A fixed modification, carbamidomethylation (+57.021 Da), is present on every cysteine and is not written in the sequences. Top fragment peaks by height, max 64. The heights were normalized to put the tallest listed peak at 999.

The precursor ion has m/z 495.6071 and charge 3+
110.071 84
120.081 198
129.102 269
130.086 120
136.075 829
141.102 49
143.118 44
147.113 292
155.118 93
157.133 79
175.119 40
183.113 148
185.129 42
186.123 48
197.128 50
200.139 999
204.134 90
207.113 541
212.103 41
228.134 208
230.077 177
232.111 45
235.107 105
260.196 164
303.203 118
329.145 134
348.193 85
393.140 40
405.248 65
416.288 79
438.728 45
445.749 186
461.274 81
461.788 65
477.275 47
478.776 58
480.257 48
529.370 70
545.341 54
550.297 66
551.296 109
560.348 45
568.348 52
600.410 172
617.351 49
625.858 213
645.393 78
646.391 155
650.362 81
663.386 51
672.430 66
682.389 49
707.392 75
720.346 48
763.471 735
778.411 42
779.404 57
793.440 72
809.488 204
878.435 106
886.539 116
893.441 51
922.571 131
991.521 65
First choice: AYDNVIHDIAILK (prob. 99%)
Modifications: none | Theoretical neutral mass: 1483.8035 Da | Mass error: -2.7 ppm | Matched intensity: 40% | Taxon: Bacteroides intestinalis | Neutral mass: 1483.799 Da | Order not shown by the fragments: N4-V5, D8-I11
Fragment ions: 147.113 (y1), 260.196 (y2), 672.430 (y6), 809.488 (y7), 405.248 (y7²⁺), 922.571 (y8), 461.788 (y8²⁺), 568.348 (y10²⁺), 625.858 (y11²⁺), 707.392 (y12²⁺), 235.107 (b2), 129.102 (y1-H2O), 130.086 (y1-NH3), 617.351 (y11-NH3²⁺), 207.113 (a2), 329.145 (int(DNV)), 393.140 (int(YDN)), 110.071 (imm. H), 136.075 (imm. Y)

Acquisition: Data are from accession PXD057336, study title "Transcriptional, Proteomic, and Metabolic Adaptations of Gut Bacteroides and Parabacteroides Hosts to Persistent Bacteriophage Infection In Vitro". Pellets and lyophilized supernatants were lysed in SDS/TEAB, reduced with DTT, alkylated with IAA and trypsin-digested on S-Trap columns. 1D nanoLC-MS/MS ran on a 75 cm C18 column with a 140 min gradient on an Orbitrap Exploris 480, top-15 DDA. The proteins had been digested by trypsin. Instrument and fragmentation method: Orbitrap Exploris 480, HCD.